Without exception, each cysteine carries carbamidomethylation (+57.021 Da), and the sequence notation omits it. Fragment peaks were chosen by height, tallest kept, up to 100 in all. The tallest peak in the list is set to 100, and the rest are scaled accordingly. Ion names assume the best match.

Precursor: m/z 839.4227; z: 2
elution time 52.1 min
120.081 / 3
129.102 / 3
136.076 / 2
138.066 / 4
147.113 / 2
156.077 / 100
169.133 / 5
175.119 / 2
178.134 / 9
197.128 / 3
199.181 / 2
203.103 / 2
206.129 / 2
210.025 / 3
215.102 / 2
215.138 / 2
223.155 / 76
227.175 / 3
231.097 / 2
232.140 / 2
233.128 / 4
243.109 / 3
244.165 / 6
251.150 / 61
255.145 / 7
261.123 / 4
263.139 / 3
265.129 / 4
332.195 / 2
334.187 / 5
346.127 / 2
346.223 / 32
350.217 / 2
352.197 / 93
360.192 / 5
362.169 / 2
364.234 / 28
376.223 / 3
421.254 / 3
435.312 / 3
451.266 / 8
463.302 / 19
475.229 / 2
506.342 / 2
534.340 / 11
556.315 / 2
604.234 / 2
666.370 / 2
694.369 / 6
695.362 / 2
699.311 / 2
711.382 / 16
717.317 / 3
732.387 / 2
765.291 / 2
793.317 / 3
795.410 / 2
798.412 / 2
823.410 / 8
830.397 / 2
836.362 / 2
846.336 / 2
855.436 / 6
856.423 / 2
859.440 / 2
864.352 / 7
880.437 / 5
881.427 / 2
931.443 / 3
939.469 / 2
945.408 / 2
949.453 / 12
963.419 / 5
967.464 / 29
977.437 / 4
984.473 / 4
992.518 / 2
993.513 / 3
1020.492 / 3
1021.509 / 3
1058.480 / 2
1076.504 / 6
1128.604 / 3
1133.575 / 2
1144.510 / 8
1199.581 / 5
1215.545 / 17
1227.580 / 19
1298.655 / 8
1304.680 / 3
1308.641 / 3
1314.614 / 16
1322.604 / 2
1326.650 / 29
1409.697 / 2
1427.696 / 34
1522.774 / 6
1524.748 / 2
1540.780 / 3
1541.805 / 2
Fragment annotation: 156.077: y1 +H, 255.145: y2 +V, 352.197: y3 +P, 451.266: y4 +V, 711.382: y6 +PY, 798.412: y7 +S, 855.436: y8 +G, 984.473: y9 +E, 1144.510: y10 +C, 1215.545: y11 +A, 1314.614: y12 +V, 1427.696: y13 +I, 1540.780: y14 +I, 251.150: b2 +HI, 364.234: b3 +I, 463.302: b4 +V, 534.340: b5 +A, 694.369: b6 +C, 823.410: b7 +E, 880.437: b8 +G, 967.464: b9 +S, 1227.580: b11 +PY, 1326.650: b12 +V, 1522.774: b14 +PV, 138.066: y1-H2O, 334.187: y3-H2O, 1409.697: y13-H2O, 346.223: b3-H2O, 949.453: b9-H2O, 475.229: b9-H2O 2+, 1308.641: b12-H2O, 223.155: a2, 506.342: a5, 666.370: a6, 939.469: a9, 1199.581: a11, 1298.655: a12, 169.133: internal VP-CO, 197.128: internal VP, 199.181: internal II-CO, 227.175: internal II, 233.128: internal PY-CO, 261.123: internal PY, 263.139: internal YV, 360.192: internal PYV, 556.315: internal PYVPV, 136.076: immonium Y
Candidate sequences: {"HIIVACEGSPYVPVH": "high, 99%"}
Molecular formula: C76H116N20O21S
Error: -2.2 ppm
Source protein: Ribonuclease pancreatic (RNASE1, P07998)
Residues: 133-147
Species: Homo sapiens
Neutral mass: 1676.831 Da
Stretches of unproven order: P10-Y11

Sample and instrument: The sample under study is from Homo sapiens. Conditions of this sample: material: lung tissue; clinical group: lung adenocarcinoma tumor; method: nanoLC-MS/MS, Q Exactive Plus, data-dependent, label-free. Fragmentation type: HCD.